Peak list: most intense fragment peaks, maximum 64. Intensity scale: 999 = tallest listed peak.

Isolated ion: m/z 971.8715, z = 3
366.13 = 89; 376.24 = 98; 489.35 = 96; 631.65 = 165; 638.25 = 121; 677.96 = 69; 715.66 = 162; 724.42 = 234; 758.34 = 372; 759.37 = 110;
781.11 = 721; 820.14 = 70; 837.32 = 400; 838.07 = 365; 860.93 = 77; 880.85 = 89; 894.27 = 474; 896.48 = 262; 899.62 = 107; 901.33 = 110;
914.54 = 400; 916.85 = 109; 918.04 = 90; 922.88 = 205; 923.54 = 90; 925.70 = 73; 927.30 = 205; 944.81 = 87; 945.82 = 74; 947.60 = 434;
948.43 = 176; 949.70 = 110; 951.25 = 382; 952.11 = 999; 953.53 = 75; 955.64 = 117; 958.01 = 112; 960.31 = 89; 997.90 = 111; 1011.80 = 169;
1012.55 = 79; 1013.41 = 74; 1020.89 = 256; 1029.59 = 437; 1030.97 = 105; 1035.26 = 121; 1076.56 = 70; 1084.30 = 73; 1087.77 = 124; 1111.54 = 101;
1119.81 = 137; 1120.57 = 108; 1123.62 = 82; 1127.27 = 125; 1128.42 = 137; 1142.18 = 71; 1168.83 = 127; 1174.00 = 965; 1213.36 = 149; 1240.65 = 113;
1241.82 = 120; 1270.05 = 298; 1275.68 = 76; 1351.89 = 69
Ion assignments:
mz,ion
376.24,y1 +K[+229.1629]
489.35,y2 +L
758.34,y5 +PTA
925.70,y6 +S[+79.9663]
1240.65,y9 +IDS
631.65,b7++
724.42,b9++ +SV
781.11,b10++ +I
837.32,b11++ +I
894.27,b12++ +I
1127.27,b16++
1213.36,b18++ +TA
1270.05,b19++ +L
914.54,y7-H3PO4
899.62,b4-NH3
1168.83,b17-H2O++
1029.59,y8-H3PO4 or b15-H3PO4++
759.37,y5 isotope
First choice: [+229.1629]-K[+229.1629]LSETEDSVIIIDSS[+79.9663]PTALK[+229.1629], 90%; alternatively [+229.1629]-K[+229.1629]LSETEDSVIIIDS[+79.9663]SPTALK[+229.1629], 5%
PTMs: a TMT 6/10/11-plex tag on the N-terminus, a TMT 6/10/11-plex tag on K1, phosphorylation on S15 and a TMT 6/10/11-plex tag on K20 | Chemical formula: C117[13C]12H221N25[15N]3O44P | Calculated mass: 2912.5968 Da | Mass error: -1.4 ppm | Intensity explained: 37% | Protein: ATPase family AAA domain-containing protein 5 (ATAD5, Q96QE3) | Residues whose order the peaks leave open: K1-D7, S8-V9, D13-S14, T17-A18

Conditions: The sample was taken from Homo sapiens. The sample: strain: HEK293T; material: cells; extract: phosphopeptide enrichment (Fe-NTA); fraction: 6. Proteins were subjected to digestion with trypsin. Data were collected with CID fragmentation on Orbitrap Fusion Lumos. Fragment m/z values are accurate only to about 0.5.